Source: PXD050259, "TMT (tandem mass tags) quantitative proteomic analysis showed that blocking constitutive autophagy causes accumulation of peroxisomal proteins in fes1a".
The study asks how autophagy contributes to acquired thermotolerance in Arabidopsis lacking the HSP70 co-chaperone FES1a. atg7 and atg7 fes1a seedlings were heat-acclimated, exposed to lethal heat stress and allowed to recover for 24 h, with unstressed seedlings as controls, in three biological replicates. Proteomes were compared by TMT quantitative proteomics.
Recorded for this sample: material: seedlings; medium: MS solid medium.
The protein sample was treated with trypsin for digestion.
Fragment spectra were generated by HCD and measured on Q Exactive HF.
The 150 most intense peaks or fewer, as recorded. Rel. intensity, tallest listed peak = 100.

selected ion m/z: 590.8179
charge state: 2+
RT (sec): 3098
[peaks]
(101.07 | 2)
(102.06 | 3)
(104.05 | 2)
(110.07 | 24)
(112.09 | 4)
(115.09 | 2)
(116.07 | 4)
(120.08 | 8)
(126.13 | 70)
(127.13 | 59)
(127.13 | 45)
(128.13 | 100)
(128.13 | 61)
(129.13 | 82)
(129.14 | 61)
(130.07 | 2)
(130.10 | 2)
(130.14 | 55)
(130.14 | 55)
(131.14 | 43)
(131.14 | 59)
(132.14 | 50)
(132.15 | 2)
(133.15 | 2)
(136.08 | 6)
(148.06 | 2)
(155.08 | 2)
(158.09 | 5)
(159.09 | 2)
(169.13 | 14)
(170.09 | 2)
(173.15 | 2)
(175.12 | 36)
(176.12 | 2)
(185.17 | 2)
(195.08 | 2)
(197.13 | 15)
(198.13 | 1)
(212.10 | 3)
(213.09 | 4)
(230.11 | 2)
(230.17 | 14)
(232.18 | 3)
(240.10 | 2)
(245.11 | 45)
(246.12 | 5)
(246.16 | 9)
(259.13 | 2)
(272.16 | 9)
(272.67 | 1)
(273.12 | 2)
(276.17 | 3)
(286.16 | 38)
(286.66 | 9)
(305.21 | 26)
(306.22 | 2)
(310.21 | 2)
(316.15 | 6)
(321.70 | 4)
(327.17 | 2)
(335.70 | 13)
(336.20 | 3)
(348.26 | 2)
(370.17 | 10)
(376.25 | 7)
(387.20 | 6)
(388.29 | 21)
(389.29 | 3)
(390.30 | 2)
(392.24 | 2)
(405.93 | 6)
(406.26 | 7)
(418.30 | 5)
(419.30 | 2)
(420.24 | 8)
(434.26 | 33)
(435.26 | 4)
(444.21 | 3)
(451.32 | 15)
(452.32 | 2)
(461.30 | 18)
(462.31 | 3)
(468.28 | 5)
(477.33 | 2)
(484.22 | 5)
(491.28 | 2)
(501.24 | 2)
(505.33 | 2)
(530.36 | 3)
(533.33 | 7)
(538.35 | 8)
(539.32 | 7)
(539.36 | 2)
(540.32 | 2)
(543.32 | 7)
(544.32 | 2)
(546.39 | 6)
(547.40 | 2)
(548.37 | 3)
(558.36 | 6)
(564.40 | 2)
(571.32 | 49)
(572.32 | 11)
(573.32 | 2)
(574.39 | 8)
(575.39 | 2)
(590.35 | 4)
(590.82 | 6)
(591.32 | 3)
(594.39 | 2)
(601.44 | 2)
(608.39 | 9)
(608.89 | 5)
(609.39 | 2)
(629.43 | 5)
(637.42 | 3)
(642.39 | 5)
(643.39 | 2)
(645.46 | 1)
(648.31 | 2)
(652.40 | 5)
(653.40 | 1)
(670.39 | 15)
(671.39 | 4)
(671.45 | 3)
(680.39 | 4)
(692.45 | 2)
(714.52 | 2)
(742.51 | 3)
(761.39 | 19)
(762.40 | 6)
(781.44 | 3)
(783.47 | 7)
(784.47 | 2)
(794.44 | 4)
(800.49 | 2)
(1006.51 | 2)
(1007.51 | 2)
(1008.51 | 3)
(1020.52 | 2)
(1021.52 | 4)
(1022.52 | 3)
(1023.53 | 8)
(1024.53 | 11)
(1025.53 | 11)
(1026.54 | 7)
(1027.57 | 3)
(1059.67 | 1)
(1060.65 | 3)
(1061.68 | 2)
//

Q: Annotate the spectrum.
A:
- 112.09: immonium R-NH3
- 120.08: immonium F
- 126.13: reporter
- 127.13: reporter
- 127.13: reporter
- 128.13: reporter
- 128.13: reporter
- 129.13: reporter
- 129.14: reporter
- 130.14: reporter
- 130.14: reporter
- 131.14: reporter
- 131.14: reporter
- 132.14: reporter
- 132.15: reporter
- 133.15: reporter
- 158.09: y1-NH3
- 175.12: y1
- 176.12: y1 13C
- 273.12: y2-NH3
- 305.21: cleaved tag
- 306.22: cleaved tag 13C
- 370.17: y3-NH3
- 387.20: y3
- 420.24: b1
- 484.22: y4-NH3
- 501.24: y4
- 505.33: a2
- 533.33: b2
- 590.82: precursor++
- 591.32: precursor++ 13C
- 648.31: y5
- 652.40: a3
- 653.40: a3 13C
- 680.39: b3
- 761.39: y6
- 762.40: y6 13C
- 794.44: b4
- 1006.51: b6
- 1007.51: b6 13C

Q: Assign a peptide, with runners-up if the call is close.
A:
#1 (tmtpro)-DLFNPDR (high)